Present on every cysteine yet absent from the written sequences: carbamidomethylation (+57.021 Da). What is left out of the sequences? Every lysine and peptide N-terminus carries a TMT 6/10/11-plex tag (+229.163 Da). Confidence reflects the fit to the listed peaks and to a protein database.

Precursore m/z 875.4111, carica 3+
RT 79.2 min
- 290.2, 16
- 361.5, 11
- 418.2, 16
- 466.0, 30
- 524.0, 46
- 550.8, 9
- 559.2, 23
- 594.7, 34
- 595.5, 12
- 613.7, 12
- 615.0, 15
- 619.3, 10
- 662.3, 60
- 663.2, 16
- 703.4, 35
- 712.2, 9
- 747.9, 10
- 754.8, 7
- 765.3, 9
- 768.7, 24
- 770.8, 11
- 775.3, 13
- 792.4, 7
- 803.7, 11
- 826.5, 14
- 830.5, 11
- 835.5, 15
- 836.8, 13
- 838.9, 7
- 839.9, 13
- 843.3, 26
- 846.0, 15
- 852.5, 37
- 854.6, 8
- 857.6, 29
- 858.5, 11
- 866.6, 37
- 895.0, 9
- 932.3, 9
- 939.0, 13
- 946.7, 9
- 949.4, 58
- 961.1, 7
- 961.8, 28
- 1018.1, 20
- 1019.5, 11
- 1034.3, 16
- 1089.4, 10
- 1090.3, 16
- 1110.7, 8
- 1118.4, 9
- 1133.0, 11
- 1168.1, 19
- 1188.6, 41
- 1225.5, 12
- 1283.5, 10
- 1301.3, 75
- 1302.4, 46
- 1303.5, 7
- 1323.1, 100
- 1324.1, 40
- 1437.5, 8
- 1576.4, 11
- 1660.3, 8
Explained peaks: 662.3 = y12^2; 949.4 = b7; 1188.6 = b10; 703.4 = y6; 594.7 = b10^2; 961.8 = b17^2; 768.7 = b13^2; 1018.1 = b18^2; 1168.1 = b21^2; 418.2 = b6^2; 290.2 = y2; 835.5 = b6; 939.0 = y18^2; 839.9 = b15^2; 1225.5 = b22^2; 613.7 = y11^2; 830.5 = b15-H2O^2; 1133.0 = y22^2; 1283.5 = b11-H2O; 1089.4 = y10; 1110.7 = b20^2; 754.8 = y14^2; 838.9 = y16^2
Top hit: MSQGDSNPAAIPHAAEDIQGDDR
Confidence: very strong
PTMs: only the fixed ones | Formula: C104[13C]4H171N32[15N]O41S | Intensity explained: 37% | Bonds covered: 15 of 22 | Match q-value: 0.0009 | Observed mass: 2623.211 Da

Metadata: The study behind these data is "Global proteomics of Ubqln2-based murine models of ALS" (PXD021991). Species in the dataset: Homo sapiens and Mus musculus. Experimental condition: material: hippocampus; tmt channels: Ubqln2 knockout and wild type littermates mixed; method: TMT10-plex SPS-MS3, Orbitrap Fusion; fraction: 6. The sample was digested using trypsin. Peptides were fragmented with CID. Fragment tolerance: 0.5 m/z.